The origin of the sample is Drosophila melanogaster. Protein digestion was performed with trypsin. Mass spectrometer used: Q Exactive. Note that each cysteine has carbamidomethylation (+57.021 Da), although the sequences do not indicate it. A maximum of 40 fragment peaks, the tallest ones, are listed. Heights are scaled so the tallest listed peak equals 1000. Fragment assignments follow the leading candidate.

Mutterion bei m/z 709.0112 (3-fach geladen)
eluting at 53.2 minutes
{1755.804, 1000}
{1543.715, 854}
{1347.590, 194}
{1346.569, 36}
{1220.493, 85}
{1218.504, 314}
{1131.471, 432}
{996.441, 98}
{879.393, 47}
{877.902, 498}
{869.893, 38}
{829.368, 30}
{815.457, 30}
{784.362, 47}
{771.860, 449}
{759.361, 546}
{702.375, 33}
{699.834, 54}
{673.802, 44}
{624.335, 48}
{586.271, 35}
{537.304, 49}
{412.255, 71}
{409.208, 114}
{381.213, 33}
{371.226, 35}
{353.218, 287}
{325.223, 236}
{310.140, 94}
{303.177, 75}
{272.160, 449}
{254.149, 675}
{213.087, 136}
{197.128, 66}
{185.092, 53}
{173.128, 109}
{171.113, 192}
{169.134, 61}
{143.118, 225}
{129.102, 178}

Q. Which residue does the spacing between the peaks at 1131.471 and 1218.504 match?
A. Subtraction gives 87.033, which matches the residue mass of serine (S) (87.032).

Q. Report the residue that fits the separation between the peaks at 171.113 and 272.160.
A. Delta = 101.047; match: threonine (T) (residue mass 101.048).

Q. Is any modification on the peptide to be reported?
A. None to report.

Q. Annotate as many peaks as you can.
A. 303.177 y2; 759.361 y6; 1131.471 y9; 1218.504 y10; 673.802 y11++; 771.860 y13++; 829.368 y14++; 877.902 y15++; 171.113 b2; 272.160 b3; 371.226 b4; 254.149 b3-H2O; 353.218 b4-H2O; 537.304 b11-H2O++; 143.118 a2; 169.134 internal-VP-CO; 185.092 internal-SP; 197.128 internal-VP; 213.087 internal-PD; 310.140 internal-PDP; 325.223 internal-PVK; 409.208 internal-VPDP; 412.255 internal-PVKS; 624.335 internal-PDPVKS

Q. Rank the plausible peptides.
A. GITVPDPVKSPCDPTEEQR
Match confidence: 99%
Lower-ranked matches: none in contention

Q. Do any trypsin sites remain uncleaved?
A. After K9; 1 in total.

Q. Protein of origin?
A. FI06517p (CG8959-RA, C1C543), residues 214 to 232; the same sequence is also encoded elsewhere (other genes: 2).

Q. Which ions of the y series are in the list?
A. y2, y6, y9, y10, y11, y13, y14 and y15.

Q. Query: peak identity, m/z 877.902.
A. What appears at m/z 877.902 is y15++, namely the last 15 residues (PDPVKSPCDPTEEQR), charge 2+.